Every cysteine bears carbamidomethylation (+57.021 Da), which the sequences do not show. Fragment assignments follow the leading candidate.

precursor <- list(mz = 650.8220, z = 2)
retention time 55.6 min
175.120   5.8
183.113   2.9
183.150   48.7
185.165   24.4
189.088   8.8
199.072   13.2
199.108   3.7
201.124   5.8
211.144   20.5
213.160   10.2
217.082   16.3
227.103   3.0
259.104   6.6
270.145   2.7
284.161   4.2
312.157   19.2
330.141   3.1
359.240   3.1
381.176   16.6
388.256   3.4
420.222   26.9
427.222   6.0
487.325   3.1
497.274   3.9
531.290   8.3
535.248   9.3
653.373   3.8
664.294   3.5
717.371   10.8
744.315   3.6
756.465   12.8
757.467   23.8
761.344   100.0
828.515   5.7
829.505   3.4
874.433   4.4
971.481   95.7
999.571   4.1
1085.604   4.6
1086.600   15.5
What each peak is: 175.120 -> y1 | 420.222 -> y4 | 535.248 -> y5 | 664.294 -> y6 | 761.344 -> y7 | 381.176 -> y7++ | 874.433 -> y8 | 971.481 -> y9 | 217.082 -> b2 | 427.222 -> b4 | 744.315 -> y7-NH3 | 199.072 -> b2-H2O | 312.157 -> b3-H2O | 189.088 -> a2 | 183.150 -> internal IP-CO | 199.108 -> internal PE-CO | 211.144 -> internal IP | 227.103 -> internal PE
Potential peptides: {"DTIPIPEDGSTR": "confident, 99%"}
Calculated mass: 1299.6307 Da | Intensity explained: 71% | Residues whose order the peaks leave open: D1-T2, G9-T11

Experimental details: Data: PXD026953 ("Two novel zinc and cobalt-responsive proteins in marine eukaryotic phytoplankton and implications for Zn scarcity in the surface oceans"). The sample: organism: Thalassiosira pseudonana; strain: CCMP1335; material: whole cells; treatment: cobalt added (no zinc); time: log phase; medium: EDTA-buffered trace metal seawater medium. Enzyme used for proteolysis: trypsin. The spectra were recorded on Q Exactive.